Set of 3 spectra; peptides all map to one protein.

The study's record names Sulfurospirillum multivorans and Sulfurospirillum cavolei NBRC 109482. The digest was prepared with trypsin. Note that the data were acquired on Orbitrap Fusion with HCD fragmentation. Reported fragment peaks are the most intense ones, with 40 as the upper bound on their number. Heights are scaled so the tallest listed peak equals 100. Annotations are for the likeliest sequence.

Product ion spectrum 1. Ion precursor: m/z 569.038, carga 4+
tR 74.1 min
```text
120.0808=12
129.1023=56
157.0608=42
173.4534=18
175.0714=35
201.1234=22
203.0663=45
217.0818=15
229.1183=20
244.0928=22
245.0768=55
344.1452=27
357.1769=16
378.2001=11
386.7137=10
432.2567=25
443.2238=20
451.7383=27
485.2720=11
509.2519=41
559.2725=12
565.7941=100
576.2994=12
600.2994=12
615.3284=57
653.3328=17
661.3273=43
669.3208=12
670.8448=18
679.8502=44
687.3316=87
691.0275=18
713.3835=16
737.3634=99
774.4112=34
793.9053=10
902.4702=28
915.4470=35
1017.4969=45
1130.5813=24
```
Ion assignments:
* 432.2567 = y3
* 661.3273 = y5
* 774.4112 = y6
* 902.4702 = y7
* 451.7383 = y7++
* 1017.4969 = y8
* 509.2519 = y8++
* 1130.5813 = y9
* 565.7941 = y9++
* 615.3284 = y10++
* 679.8502 = y11++
* 737.3634 = y12++
* 793.9053 = y13++
* 653.3328 = y16+++
* 691.0275 = y17+++
* 203.0663 = b2
* 559.2725 = b5
* 687.3316 = b6
* 915.4470 = b8
* 129.1023 = y1-H2O
* 443.2238 = y7-NH3++
* 670.8448 = y11-H2O++
* 669.3208 = b6-H2O
* 175.0714 = a2
* 201.1234 = int(DL-CO)
* 217.0818 = int(DE-CO)
* 229.1183 = int(DL)
* 244.0928 = int(DQ)
* 245.0768 = int(DE)
* 344.1452 = int(DEV)
* 357.1769 = int(DQI)
* 485.2720 = int(LKDQ)
Peptide: SDLKDQIDEVLDQLNDREK, probability 0.99

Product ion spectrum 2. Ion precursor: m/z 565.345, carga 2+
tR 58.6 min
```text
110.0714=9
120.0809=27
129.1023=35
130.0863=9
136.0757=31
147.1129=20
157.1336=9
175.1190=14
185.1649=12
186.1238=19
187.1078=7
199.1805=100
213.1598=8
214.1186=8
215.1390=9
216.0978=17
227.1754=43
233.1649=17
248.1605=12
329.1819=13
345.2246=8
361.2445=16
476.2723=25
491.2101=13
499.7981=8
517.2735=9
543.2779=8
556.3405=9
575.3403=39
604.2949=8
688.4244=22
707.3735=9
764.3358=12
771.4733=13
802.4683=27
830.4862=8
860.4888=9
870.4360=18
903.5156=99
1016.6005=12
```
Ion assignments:
* 147.1129 = y1
* 248.1605 = y2
* 361.2445 = y3
* 476.2723 = y4
* 575.3403 = y5
* 688.4244 = y6
* 802.4683 = y7
* 903.5156 = y8
* 1016.6005 = y9
* 227.1754 = b2
* 129.1023 = y1-H2O
* 130.0863 = y1-NH3
* 499.7981 = y9-H2O++
* 199.1805 = a2
* 556.3405 = prec-H2O++
* 185.1649 = int(IV-CO)
* 213.1598 = int(IV)
* 215.1390 = int(LT)
* 216.0978 = int(TN)
* 329.1819 = int(LTN)
Peptide: LLTNIVDLTK, probability 0.99

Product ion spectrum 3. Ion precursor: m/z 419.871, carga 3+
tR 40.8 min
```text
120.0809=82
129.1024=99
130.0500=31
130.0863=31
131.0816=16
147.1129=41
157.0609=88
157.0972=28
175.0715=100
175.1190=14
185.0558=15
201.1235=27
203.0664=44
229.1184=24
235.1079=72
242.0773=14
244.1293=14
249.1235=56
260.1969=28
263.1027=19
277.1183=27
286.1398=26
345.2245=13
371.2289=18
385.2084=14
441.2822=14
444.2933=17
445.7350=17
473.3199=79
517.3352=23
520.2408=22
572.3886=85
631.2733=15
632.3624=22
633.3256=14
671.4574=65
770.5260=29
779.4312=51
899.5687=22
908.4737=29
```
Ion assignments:
* 147.1129 = y1
* 260.1969 = y2
* 517.3352 = y4
* 632.3624 = y5
* 779.4312 = y6
* 908.4737 = y7
* 203.0664 = b2
* 129.1024 = y1-H2O
* 130.0863 = y1-NH3
* 371.2289 = y3-H2O
* 445.7350 = y7-H2O++
* 185.0558 = b2-H2O
* 175.0715 = a2
* 520.2408 = int(EFDK)
* 120.0809 = immonium F
Peptide: SDFEFDKELK, probability 0.99

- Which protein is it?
  RNA polymerase sigma factor SigA (rpoD, A0AA86ANB5, Sulfurospirillum multivorans).

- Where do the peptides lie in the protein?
  SDFEFDKELK (284-293), LLTNIVDLTK (313-322), SDLKDQIDEVLDQLNDREK (542-560).

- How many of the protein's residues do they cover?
  In residues: 39 of 618, or 6%.